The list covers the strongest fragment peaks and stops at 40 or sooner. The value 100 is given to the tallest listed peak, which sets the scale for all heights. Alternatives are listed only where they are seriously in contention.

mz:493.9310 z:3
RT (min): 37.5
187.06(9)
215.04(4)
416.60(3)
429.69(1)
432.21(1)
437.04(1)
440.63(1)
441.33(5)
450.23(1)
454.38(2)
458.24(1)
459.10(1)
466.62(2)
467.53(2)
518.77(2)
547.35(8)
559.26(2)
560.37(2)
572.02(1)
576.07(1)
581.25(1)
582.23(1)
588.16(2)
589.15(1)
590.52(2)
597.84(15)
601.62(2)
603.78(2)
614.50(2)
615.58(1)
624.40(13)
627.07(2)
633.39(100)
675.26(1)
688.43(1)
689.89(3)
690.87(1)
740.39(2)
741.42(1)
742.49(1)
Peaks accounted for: 547.35 y10++ | 597.84 y11++ +T | 633.39 y12++ +A | 689.89 y13++ +L | 215.04 b2 +TL | 624.40 y12-H2O++ | 187.06 a2
Peptide: TLATGYEVDGGKLR (99%)
Chemical formula: C64H106N18O22
Theoretical neutral mass: 1478.7729 Da
Precursor error: -1.2 ppm
Matched intensity: 73%
Backbone bonds with an ion: 4 of 13
Precursor neutral mass: 1478.771 Da

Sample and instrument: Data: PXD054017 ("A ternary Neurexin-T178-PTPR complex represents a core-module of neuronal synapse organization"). The study covers Mus musculus and Rattus norvegicus. The sample: material: brain membrane fraction; treatment: affinity purification with anti-GBRG2; method: Orbitrap Elite, CID top10. The digestion used trypsin. Fragment m/z values are accurate only to about 0.5.